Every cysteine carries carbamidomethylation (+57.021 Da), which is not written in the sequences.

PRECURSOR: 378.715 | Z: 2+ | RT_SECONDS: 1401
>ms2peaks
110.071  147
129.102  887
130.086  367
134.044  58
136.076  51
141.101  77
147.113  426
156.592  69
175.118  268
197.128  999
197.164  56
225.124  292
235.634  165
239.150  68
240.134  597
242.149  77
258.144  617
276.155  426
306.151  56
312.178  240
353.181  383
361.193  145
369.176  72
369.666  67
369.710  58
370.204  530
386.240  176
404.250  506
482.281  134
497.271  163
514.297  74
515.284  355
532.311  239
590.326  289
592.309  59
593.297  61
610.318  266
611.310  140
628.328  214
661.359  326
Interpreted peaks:
- y1-H2O, 129.102
- y1-NH3, 130.086
- y1, 147.113
- a2, 197.128
- b2, 225.124
- internal LQ, 242.149
- y2-H2O, 258.144
- y2, 276.155
- b3, 353.181
- precursor-H2O^2+, 369.710
- precursor-NH3^2+, 370.204
- y3-H2O, 386.240
- y3, 404.250
- y4-H2O, 514.297
- y4-NH3, 515.284
- y4, 532.311
- b5-H2O, 592.309
- b5-NH3, 593.297
- b5, 610.318
Interpretation: [-17.0265]-QLQKEK (confidence 95%)
Modifications: cyclisation to pyroglutamate on the N-terminus | Chemical formula: C33H57N9O11 | Observed mass: 755.415 Da | Order not fixed by the main ion series: Q1-L2

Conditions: The material is from Homo sapiens. MS/MS fragmentation: HCD.